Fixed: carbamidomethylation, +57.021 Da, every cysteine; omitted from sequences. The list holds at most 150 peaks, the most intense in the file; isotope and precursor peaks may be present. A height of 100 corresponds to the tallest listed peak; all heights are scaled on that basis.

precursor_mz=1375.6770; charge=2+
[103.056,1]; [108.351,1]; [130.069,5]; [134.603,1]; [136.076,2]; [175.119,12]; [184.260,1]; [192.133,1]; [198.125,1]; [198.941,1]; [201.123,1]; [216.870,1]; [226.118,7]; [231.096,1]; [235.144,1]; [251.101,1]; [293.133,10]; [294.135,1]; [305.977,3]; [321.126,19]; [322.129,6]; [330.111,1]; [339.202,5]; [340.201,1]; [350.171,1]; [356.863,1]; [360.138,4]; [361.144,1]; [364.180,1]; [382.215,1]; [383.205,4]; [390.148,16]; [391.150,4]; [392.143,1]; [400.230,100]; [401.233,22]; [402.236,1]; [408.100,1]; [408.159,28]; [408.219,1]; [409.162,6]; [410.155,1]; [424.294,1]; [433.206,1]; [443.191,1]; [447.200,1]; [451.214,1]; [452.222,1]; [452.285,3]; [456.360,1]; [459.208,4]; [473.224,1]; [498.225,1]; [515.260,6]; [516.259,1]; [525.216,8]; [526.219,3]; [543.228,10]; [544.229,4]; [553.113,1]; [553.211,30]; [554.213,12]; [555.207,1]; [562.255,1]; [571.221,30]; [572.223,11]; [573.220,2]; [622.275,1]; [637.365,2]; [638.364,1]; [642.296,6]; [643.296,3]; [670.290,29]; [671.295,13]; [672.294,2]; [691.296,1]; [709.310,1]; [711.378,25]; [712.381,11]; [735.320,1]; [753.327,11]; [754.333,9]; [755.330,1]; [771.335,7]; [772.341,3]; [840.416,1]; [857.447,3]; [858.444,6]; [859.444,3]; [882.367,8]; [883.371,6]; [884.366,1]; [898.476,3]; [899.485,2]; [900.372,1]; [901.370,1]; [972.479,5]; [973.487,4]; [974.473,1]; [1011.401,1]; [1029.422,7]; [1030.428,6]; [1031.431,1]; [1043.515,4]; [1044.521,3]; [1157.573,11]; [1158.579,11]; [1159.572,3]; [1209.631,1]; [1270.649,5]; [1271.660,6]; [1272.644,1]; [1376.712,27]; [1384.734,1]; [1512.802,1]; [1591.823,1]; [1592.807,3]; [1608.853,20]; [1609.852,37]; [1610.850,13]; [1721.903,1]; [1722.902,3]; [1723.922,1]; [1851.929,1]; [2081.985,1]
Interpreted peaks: 400.230 y3; 1609.852 y14 13C; 553.211 b4-H2O; 571.221 b4; 670.290 b5; 408.159 b3; 711.378 y6; 401.233 y3 13C; 1608.853 y14; 321.126 b2; 390.148 b3-H2O; 671.295 b5 13C; 1610.850 y14 13C2; 554.213 b4-H2O 13C; 175.119 y1; 572.223 b4 13C; 1157.573 y10; 753.327 b6-H2O; 1158.579 y10 13C; 712.381 y6 13C; 293.133 a2; 543.228 a4; 754.333 b6-H2O 13C; 882.367 b7-H2O; 1029.422 b8; 226.118 internal PQ; 771.335 b6; 1030.428 b8 13C; 409.162 b3 13C; 642.296 a5; 515.260 y4; 1271.660 y11 13C; 883.371 b7-H2O 13C; 858.444 y7; 322.129 b2 13C; 130.069 a1; 1270.649 y11; 972.479 y8; 339.202 internal LPQ; 1043.515 y9; 973.487 y8 13C; 391.150 b3-H2O 13C; 544.229 a4 13C; 459.208 internal VTEE; 383.205 y3-NH3; 360.138 internal TEE; 1044.521 y9 13C; 859.444 y7 13C; 452.285 internal LPQL; 772.341 b6 13C; 643.296 a5 13C; 637.365 internal PQLINA; 672.294 b5 13C2; 136.076 immonium Y; 294.135 a2 13C; 900.372 b7; 516.259 y4 13C; 231.096 internal TE; 755.330 b6-H2O 13C2; 402.236 y3 13C2; 901.370 b7 13C; 1031.431 b8 13C2; 447.200 internal NANF; 473.224 internal TEEL; 1011.401 b8-H2O; 1591.823 y14-NH3; 638.364 internal PQLINA 13C; 201.123 internal VT; 251.101 internal YS; 350.171 internal SYV; 498.225 y4-NH3; 361.144 internal TEE 13C; 198.125 internal PQ-CO
Peptide: (+26.02)-MYSYVTEELPQLINANFPVDPQR
Est. probability: 0.90
Other possibilities: none in contention
Precursor error: -1.0 ppm | Explained intensity: 87% | Source protein: S-formylglutathione hydrolase (ESD, P10768) | Neutral mass: 2749.339 Da | Order not fixed by the main ion series: M1-Y2, P10-L12, P18-V19, P21-Q22

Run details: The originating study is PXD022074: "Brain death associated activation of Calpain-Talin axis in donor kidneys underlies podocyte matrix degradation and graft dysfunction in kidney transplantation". The material is from Homo sapiens. Experimental condition: run type: fraction series; material: kidney cortex biopsy, pooled; fraction: gel slice 17. The proteins had been digested by trypsin. Data acquired on Q Exactive HF.